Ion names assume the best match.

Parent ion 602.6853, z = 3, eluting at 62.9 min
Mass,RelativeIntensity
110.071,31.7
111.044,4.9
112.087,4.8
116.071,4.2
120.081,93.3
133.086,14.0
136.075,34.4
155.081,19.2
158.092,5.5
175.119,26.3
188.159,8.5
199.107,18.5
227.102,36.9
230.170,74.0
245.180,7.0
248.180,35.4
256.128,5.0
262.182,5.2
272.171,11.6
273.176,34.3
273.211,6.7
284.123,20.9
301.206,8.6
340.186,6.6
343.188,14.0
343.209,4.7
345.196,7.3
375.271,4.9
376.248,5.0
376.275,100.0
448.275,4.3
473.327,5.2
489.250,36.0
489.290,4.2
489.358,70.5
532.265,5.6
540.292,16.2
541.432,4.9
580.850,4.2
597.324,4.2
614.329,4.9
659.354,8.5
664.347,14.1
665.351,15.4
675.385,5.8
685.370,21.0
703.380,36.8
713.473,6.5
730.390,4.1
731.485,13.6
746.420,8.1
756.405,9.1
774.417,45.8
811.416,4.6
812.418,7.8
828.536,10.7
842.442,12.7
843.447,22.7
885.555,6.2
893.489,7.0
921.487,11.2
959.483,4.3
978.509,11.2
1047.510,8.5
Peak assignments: 376.275: y1, 120.081: imm F, 230.170: tag ion, 489.358: y2, 774.417: b6, 227.102: PE internal, 703.380: b5, 489.250: b3, 685.370: b5-H2O, 284.123: GPE internal, 155.081: GP internal, 199.107: PE-CO internal, 731.485: y4, 978.509: b8, 921.487: b7, 828.536: y5, 756.405: b6-H2O, 746.420: a6, 893.489: a7, 245.180: y2(2+), 340.186: PEL internal, 713.473: y4-H2O, 885.555: y6, 675.385: a5
Potential peptides:
1) (tmt)-SGDLTAFGPELLK(tmt) [near certain, 99%]
Calculated mass: 1805.0340 Da | Error: +0.0 ppm | Explained intensity: 61% | Precursor neutral mass: 1805.034 Da | Order not fixed by the main ion series: S1-D3, L4-T5, E10-L11

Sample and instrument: Digestion protease: trypsin.